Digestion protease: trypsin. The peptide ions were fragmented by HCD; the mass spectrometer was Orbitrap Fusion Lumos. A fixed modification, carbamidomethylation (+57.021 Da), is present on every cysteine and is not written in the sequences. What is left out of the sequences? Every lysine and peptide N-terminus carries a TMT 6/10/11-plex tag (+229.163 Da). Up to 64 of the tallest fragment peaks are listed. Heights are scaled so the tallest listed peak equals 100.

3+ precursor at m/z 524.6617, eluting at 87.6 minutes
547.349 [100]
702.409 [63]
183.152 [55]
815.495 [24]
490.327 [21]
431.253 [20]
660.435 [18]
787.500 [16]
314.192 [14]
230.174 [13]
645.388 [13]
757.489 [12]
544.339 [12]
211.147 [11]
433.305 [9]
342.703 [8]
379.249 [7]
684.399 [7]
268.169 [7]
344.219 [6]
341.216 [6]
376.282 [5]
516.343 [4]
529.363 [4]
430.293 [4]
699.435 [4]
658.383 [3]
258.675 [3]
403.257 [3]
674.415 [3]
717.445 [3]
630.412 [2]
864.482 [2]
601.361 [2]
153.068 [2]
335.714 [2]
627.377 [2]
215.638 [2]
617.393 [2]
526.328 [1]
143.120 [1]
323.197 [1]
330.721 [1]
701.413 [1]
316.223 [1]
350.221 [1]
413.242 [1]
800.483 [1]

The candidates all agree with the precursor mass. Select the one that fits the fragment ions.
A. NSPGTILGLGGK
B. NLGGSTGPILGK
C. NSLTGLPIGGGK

Answer: C
Match counts for b and y ions: 7 for A, 4 for B and 14 for C.

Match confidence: 99%
Fragment annotation:
376.282	y(1)
433.305	y(2)
490.327	y(3)
547.349	y(4)
660.435	y(5)
330.721	y(5)++
757.489	y(6)
379.249	y(6)++
344.219	b(1)
431.253	b(2)
544.339	b(3)
645.388	b(4)
702.409	b(5)
815.495	b(6)
413.242	b(2)-H2O
526.328	b(3)-H2O
627.377	b(4)-H2O
684.399	b(5)-H2O
316.223	a(1)
403.257	a(2)
516.343	a(3)
617.393	a(4)
674.415	a(5)
787.500	a(6)
183.152	internal-LP-CO
211.147	internal-LP
268.169	internal-GLP
230.174	whole tag